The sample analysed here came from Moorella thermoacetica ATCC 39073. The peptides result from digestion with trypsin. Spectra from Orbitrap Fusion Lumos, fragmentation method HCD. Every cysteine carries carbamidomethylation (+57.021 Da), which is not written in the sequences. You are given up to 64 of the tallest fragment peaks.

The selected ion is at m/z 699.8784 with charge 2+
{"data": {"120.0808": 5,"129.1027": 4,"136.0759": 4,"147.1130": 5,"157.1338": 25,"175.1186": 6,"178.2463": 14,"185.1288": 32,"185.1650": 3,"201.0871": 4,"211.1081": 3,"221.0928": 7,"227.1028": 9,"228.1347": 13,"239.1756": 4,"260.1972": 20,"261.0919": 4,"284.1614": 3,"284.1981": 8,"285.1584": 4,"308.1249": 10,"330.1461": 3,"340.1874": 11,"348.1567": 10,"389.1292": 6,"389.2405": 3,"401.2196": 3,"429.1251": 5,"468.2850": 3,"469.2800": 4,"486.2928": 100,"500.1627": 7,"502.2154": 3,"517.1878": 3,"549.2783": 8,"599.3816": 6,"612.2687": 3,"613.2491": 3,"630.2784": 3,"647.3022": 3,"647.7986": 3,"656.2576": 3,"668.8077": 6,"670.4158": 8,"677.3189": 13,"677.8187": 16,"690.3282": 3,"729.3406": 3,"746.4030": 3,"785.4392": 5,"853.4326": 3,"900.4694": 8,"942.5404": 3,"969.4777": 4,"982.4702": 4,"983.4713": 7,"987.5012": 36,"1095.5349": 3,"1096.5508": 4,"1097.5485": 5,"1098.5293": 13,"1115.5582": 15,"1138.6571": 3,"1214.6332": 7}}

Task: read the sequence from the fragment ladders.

The precursor's neutral mass is 1397.742 Da, given m/z 699.8784 and charge 2+.

y series, read from the C-terminus, starting from water plus a proton (19.018):
y1 147.1130: +128.0952 = K
y2 260.1972: +113.0842 = L/I
y3 389.2405: +129.0433 = E
y4 486.2928: +97.0523 = P
y5 599.3816: +113.0888 = L/I
y6 670.4158: +71.0342 = A
y7 785.4392: +115.0234 = D
y8 900.4694: +115.0302 = D
y9 987.5012: +87.0318 = S
y10 1115.5582: +128.0570 = Q
y11 1214.6332: +99.0750 = V
Spacing between the final y ion and MH+: 184.12 = perhaps A + L/I (order unknown)

b ions, from the N-terminus, starting at a proton (1.007):
b2 185.1288: +184.1215 = perhaps A + L/I (order unknown)
b3 284.1981: +99.0693 = V
b ion 729.3406: +445.1425 = a stretch that the mass alone does not identify

Result: (184.1215 Da)VQSDDALPELK, incomplete where a mass is shown. Each L may be isoleucine.

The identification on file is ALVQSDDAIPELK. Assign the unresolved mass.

- AL: calculated 184.121, observed 184.1215
The peptide's calculated mass is 1397.740 Da.

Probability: 0.99
Interpreted peaks: 129.1027 is y1-H2O | 147.1130 is y1 | 157.1338 is a2 | 185.1288 is b2 | 227.1028 is internal-PE | 228.1347 is internal-VQ | 260.1972 is y2 | 284.1981 is b3 | 340.1874 is internal-IPE | 389.1292 is internal-SDDA | 389.2405 is y3 | 468.2850 is y4-H2O | 486.2928 is y4 | 549.2783 is y10-H2O 2+ | 599.3816 is y5 | 670.4158 is y6 | 729.3406 is b7 | 785.4392 is y7 | 900.4694 is y8 | 987.5012 is y9 | 1097.5485 is y10-H2O | 1098.5293 is y10-NH3 | 1115.5582 is y10 | 1214.6332 is y11